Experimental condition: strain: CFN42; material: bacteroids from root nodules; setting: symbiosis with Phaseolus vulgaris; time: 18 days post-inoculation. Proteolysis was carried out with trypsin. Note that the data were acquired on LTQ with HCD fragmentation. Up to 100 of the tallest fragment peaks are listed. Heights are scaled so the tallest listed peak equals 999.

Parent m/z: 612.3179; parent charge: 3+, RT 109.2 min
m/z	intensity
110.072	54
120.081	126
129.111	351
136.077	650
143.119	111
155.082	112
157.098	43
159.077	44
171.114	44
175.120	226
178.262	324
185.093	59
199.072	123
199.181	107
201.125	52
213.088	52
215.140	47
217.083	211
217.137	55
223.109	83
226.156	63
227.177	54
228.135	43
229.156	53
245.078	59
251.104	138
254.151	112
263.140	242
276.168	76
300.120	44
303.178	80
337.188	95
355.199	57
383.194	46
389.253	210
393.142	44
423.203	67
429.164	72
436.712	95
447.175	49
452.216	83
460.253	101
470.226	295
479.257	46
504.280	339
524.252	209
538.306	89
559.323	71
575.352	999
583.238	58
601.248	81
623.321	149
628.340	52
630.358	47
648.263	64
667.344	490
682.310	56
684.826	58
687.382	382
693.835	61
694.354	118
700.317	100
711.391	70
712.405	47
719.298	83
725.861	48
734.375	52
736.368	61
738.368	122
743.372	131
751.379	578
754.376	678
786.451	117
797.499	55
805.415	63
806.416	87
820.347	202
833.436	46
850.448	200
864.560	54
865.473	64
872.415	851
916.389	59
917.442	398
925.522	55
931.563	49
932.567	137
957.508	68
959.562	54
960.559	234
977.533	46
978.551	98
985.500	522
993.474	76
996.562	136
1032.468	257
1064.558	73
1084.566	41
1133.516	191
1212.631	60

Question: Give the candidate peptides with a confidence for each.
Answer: VRGESVDEIVGAVTTM(+15.99)R
Assignment confidence: firm, 99%

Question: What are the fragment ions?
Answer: y1+ at 175.12; internal VGA at 228.14; y3+ at 423.20; b8++ at 436.71; y4-CH4SO+ at 460.25; y4+ at 524.25; y5-CH4SO+ at 559.32; y5+ at 623.32; b6+ at 628.34; y6-CH4SO+ at 630.36; y7-CH4SO+ at 687.38; y6+ at 694.35; b7+ at 743.37; y7+ at 751.38; y8-CH4SO+ at 786.45; y8+ at 850.45; b8+ at 872.42; a9+ at 957.51; b9+ at 985.50; b10+ at 1084.57; b12+ at 1212.63

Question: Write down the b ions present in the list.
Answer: b6, b7, b8, b9, b10 and b12.

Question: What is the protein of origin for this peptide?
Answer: Anthranilate phosphoribosyltransferase (trpD, Q2K880), residues 48 to 64.

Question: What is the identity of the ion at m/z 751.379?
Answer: For m/z 751.379, the assignment is y7+: the last 7 residues (GAVTTMR), charge 1+.